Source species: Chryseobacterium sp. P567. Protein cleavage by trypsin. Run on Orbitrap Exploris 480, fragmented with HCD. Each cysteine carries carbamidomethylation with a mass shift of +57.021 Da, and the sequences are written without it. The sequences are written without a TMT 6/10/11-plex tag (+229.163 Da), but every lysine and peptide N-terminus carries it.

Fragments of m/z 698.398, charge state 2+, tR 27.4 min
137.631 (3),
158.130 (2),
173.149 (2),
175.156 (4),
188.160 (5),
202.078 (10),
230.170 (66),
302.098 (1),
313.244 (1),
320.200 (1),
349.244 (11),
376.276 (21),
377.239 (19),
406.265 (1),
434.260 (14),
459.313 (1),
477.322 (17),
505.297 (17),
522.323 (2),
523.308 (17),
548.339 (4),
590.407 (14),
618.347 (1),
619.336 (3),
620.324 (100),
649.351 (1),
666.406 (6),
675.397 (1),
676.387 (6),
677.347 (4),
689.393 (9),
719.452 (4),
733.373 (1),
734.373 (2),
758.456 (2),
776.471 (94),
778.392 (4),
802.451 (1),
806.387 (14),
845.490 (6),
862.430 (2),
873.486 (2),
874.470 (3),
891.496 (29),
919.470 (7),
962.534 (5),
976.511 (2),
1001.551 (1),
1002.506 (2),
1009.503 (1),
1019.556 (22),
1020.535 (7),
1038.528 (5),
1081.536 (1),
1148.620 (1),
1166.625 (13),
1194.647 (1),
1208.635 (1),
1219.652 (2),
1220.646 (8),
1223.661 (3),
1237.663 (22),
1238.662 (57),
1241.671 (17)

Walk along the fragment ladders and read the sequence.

The precursor sits at m/z 698.398 with charge 2+, so the neutral mass is 1394.781 Da.

Reading the y ions from the C-terminus, with water plus a proton (19.018) as the start:
y1 376.276: +357.258 = K(+229.16)
y2 477.322: +101.046 = T
y3 590.407: +113.085 = L/I
y4 719.452: +129.045 = E
y5 776.471: +57.019 = G
y6 891.496: +115.025 = possibly D
y7 962.534: +71.038 = A
y8 1019.556: +57.022 = G
MH+ minus the last y ion: 376.23 = F with the terminal +229.16

The b series goes from the N-terminus, and its starting value is a proton (1.007):
b1 377.239: +376.232 = F with the terminal +229.16
b2 434.260: +57.021 = G
b3 505.297: +71.037 = A
b4 620.324: +115.027 = possibly D
b5 677.347: +57.023 = G
b6 806.387: +129.040 = E
b7 919.470: +113.083 = L/I
MH+ - H2O - last b ion: 458.31 = a gap that fits K(+229.16) + T (order open)

That gives FGA<gap 115.027>GELTK; these steps do not settle the rest. L is written for L/I.

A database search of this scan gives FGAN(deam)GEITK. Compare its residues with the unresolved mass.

115.027: N(deam), 115.027 by calculation
Whole peptide: calculated 1394.781 Da, measured 1394.781.

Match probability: 99%
Marked peaks:
| m/z | ion |
|---|---|
| 620.324 | b4 |
| 776.471 | y5 |
| 230.170 | cleaved tag |
| 891.496 | y6 |
| 1019.556 | y8 |
| 376.276 | y1 |
| 377.239 | b1 |
| 477.322 | y2 |
| 505.297 | b3 |
| 434.260 | b2 |
| 806.387 | b6 |
| 590.407 | y3 |
| 349.244 | a1 |
| 689.393 | precursor-H2O^2+ |
| 919.470 | b7 |
| 962.534 | y7 |
| 677.347 | b5 |
| 778.392 | a6 |
| 719.452 | y4 |
| 874.470 | y6-NH3 |
| 1002.506 | b8-H2O |
| 758.456 | y5-H2O |
| 873.486 | y6-H2O |
| 406.265 | a2 |
| 459.313 | y2-H2O |
| 649.351 | a5 |
| 302.098 | int. N(deam)GE |
| 1001.551 | y8-H2O |